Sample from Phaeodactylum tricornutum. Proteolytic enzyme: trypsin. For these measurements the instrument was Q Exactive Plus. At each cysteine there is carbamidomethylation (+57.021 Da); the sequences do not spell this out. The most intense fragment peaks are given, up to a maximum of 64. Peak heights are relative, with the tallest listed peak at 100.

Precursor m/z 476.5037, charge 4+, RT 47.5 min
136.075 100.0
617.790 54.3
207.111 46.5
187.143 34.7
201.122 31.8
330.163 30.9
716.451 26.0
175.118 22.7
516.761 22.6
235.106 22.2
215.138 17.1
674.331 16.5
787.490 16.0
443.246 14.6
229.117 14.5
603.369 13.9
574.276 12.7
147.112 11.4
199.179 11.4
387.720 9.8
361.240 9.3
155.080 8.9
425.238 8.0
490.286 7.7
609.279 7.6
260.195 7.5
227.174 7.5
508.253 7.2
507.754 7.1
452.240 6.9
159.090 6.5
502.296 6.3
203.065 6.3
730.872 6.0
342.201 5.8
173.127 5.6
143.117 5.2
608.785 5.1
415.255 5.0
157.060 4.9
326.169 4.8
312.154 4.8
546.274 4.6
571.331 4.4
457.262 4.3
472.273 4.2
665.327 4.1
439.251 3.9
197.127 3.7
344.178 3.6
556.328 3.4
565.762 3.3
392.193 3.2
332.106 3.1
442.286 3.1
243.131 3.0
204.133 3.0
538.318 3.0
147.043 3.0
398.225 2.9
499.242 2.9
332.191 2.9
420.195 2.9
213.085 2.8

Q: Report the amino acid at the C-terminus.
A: R = arginine.

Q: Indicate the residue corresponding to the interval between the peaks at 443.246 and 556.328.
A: The difference is 113.082, which corresponds to leucine or isoleucine (L/I), residue mass 113.084.

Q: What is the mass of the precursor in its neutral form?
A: Neutral mass = 4 × (m/z − 1.00728) = 1901.986 Da.

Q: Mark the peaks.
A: 175.118 y1 +R | 387.720 y5++ | 452.240 y6++ +E | 516.761 y7++ +E | 574.276 y8++ +D | 617.790 y9++ +S | 674.331 y10++ +I | 730.872 y11++ +L | 215.138 b2 +TI | 330.163 b3 +D | 443.246 b4 +L | 556.328 b5 +L | 442.286 y3-NH3 | 571.331 y4-NH3 | 507.754 y7-H2O++ | 508.253 y7-NH3++ | 565.762 y8-NH3++ | 608.785 y9-H2O++ | 609.279 y9-NH3++ | 665.327 y10-H2O++ | 197.127 b2-H2O | 312.154 b3-H2O | 425.238 b4-H2O | 538.318 b5-H2O | 187.143 a2 | 415.255 a4 | 173.127 int. IS-CO | 199.179 int. LL-CO | 201.122 int. IS | 203.065 int. SD | 227.174 int. LL | 229.117 int. ID | 332.106 int. SDE | 342.201 int. IDL | 159.090 immonium W

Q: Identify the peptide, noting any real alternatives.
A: TIDLLISDEEWEKRR (confidence 99%)